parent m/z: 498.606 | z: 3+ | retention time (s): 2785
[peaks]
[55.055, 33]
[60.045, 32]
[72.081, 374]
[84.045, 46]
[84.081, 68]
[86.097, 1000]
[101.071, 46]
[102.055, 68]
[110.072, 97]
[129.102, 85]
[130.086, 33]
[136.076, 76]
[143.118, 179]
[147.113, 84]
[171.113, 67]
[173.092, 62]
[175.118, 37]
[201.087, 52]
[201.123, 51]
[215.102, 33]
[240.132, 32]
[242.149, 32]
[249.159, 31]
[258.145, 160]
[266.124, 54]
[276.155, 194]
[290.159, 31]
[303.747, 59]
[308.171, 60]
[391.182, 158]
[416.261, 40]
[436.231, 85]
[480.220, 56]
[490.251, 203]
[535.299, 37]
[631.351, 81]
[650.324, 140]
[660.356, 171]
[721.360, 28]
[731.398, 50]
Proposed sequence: GIHQVDLAGIVDEK
Confidence: 0.99
Modifications: none; Chemical formula: C65H108N18O22; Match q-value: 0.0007; Stretches of unproven order: G1-I2, G9-I10
Annotation: 72.081 is imm V, 84.045 is imm E-H2O, 84.081 is imm K-NH3, 86.097 is imm L/I, 101.071 is imm Q, 102.055 is imm E, 110.072 is imm H, 129.102 is y(1)-H2O, 130.086 is y(1)-NH3, 143.118 is a(2), 147.113 is y(1), 171.113 is b(2), 215.102 is internal-VD, 242.149 is internal-LAG, 258.145 is y(2)-H2O, 266.124 is internal-HQ, 276.155 is y(2), 290.159 is b(3)-H2O, 308.171 is b(3), 391.182 is y(3), 436.231 is b(4), 480.220 is internal-HQVD, 490.251 is y(4), 535.299 is b(5), 650.324 is b(6), 660.356 is y(6), 731.398 is y(7)

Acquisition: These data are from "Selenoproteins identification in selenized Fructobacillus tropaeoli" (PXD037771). The sample under study is from Fructobacillus tropaeoli. Sample conditions: strain: CRL 2034; material: cell-free extract; medium: MRSf; time: 24 h growth; extract: size-exclusion chromatography selenium peak fraction, trypsin digest. Cleaved with trypsin. The fragmentation method was HCD, and the measurements were made on Q Exactive HF.